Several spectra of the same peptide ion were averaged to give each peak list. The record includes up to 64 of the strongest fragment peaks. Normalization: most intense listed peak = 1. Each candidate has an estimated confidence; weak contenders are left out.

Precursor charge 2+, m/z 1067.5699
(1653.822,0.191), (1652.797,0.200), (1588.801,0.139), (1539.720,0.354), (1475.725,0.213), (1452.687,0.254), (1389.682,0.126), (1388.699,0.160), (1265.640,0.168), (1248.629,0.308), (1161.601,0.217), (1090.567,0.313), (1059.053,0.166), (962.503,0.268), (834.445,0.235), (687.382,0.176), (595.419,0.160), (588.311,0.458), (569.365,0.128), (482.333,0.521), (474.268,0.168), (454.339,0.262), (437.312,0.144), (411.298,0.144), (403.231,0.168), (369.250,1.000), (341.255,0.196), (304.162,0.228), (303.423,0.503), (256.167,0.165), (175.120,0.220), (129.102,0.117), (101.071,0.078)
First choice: LALAILSGM(ox)SAQQFVNAVER
Reliability: 99%
Elemental formula: C93H156N26O29S; Share of listed intensity explained: 87%; Backbone bonds with an ion: 15 of 19; Protein's organism: Escherichia coli; Residues the ladder does not order: L1-A4, G8-M9
Labelled peaks: 101.071 = immonium Q; 175.120 = y1; 256.167 = internal-ALA; 304.162 = y2; 341.255 = a4; 369.250 = b4; 403.231 = y3; 411.298 = internal-LAIL; 454.339 = a5; 474.268 = y4; 482.333 = b5; 588.311 = y5; 595.419 = b6; 687.382 = y6; 834.445 = y7; 962.503 = y8; 1059.053 = precursor-17(2+); 1090.567 = y9; 1161.601 = y10; 1248.629 = y11; 1388.699 = y13-64; 1389.682 = y13-64 isotope; 1452.687 = y13; 1475.725 = y14-64; 1539.720 = y14; 1588.801 = y15-64; 1652.797 = y15; 1653.822 = y15 isotope

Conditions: Sample species: Escherichia coli. Spectra were acquired by HCD fragmentation.